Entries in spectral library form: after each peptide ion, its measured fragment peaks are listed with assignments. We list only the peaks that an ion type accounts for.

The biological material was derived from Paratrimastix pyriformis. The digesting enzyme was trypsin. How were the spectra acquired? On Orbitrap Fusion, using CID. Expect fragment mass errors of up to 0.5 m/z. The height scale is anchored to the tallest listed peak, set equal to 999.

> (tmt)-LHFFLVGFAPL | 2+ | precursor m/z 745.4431
229.3	211	y2
300.3	55	y3
444.3	83	b5²⁺
493.8	112	b6²⁺
504.3	24	y5
522.3	292	b7²⁺
595.8	462	b8²⁺
603.3	26	y6
631.3	999	b9²⁺
736.5	48	prec-H2O²⁺
887.6	92	b5
986.8	200	b6
1043.7	41	b7
1190.8	158	b8
1191.7	13	b8 13C
1261.9	804	b9
Confidence: 99%

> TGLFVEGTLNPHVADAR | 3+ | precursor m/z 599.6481
246.3	213	y2
272.2	153	b3
383.4	99	y7²⁺
391.2	88	a4
401.2	31	b4-H2O
419.4	178	b4
432.4	25	y4
440.3	166	y8²⁺
496.9	88	y9²⁺
509.5	106	y14³⁺
518.3	209	b5
519.2	73	b5 13C
547.3	375	y10²⁺ or y15³⁺
576.0	644	y11²⁺
631.6	190	y12-H2O²⁺
640.6	911	y12²⁺
647.4	121	b6
648.5	31	b6 13C
690.1	967	y13²⁺
763.7	999	y14²⁺
765.3	77	y7
766.2	47	y7 13C
767.6	92	b15-H2O²⁺
776.7	276	b15²⁺
820.2	61	y15²⁺
848.7	32	y16²⁺
918.5	30	b9
Confidence: 99%

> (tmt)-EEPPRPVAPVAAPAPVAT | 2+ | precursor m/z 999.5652
359.2	72	b1
369.2	37	y4-H2O
387.4	241	y4
460.3	72	a2
488.3	328	b2
489.2	42	b2 13C
555.1	194	y6
626.4	79	y7
722.3	295	b12²⁺
771.1	92	b13²⁺
806.5	726	b14²⁺
838.4	79	b5
855.1	114	b15²⁺
904.6	999	b16²⁺
940.0	658	b17²⁺
946.4	39	y11-H2O
1034.6	75	b7
1105.6	110	b8
1106.7	53	b8 13C
1301.9	162	b10
1372.9	161	b11
1414.0	47	y15
1415.9	137	a12
1426.9	57	b12-NH3
1444.0	664	b12
1445.1	174	b12 13C
1510.9	497	y16
1512.0	59	y16 13C
1611.9	286	b14
1612.9	81	b14 13C
1639.9	88	y17
Confidence: 99%

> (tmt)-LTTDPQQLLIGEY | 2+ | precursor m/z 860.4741
368.2	164	y3
481.2	455	y4
594.4	237	y5
660.4	466	b4
885.4	140	b6
1013.7	191	b7
1060.6	185	y9
1126.8	689	b8
1127.6	92	b8 13C
1239.9	999	b9
1240.8	66	b9 13C
1352.8	448	b10
1409.9	112	b11
Confidence: 99%